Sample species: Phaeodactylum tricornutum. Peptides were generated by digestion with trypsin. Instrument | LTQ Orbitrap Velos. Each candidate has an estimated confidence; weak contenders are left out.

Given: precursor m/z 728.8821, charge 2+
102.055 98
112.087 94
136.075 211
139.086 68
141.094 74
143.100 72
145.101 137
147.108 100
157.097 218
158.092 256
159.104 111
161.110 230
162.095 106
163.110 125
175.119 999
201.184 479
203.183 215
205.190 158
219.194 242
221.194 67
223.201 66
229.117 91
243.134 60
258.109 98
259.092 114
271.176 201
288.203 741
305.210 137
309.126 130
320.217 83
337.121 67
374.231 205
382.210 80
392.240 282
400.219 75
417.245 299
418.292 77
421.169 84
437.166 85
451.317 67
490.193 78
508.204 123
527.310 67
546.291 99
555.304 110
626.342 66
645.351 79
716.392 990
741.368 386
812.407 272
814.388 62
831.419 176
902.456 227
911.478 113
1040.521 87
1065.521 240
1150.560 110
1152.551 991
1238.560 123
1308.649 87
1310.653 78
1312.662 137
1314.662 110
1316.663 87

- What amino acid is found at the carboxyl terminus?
  The residue is arginine (R).

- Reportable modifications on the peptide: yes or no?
  Yes, it has an iTRAQ 8-plex tag on the N-terminus.

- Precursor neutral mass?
  1455.750 Da. Working: subtract the proton mass 1.00728 from the m/z, then multiply by 2.

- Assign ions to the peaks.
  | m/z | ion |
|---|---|
| 175.119 | y1 |
| 288.203 | y2 |
| 417.245 | y3 |
| 546.291 | y4 |
| 645.351 | y5 |
| 716.392 | y6 |
| 831.419 | y7 |
| 902.456 | y8 |
| 1065.521 | y9 |
| 392.240 | b1 |
| 555.304 | b2 |
| 626.342 | b3 |
| 741.368 | b4 |
| 812.407 | b5 |
| 911.478 | b6 |
| 1040.521 | b7 |
| 158.092 | y1-NH3 |
| 271.176 | y2-NH3 |
| 400.219 | y3-NH3 |
| 814.388 | y7-NH3 |
| 527.310 | a2 |
| 229.117 | VE internal |
| 243.134 | EL internal |
| 258.109 | ADA internal |
| 259.092 | EE internal |
| 421.169 | YADA internal |
| 102.055 | imm. E |
| 112.087 | imm. R-NH3 |
| 136.075 | imm. Y |
| 305.210 | intact tag |

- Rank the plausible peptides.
  [+304.2054]-SYADAVEELR, probability 99%

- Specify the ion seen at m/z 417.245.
  The peak at m/z 417.245 belongs to y3, i.e. the last 3 residues (ELR), charge 1+.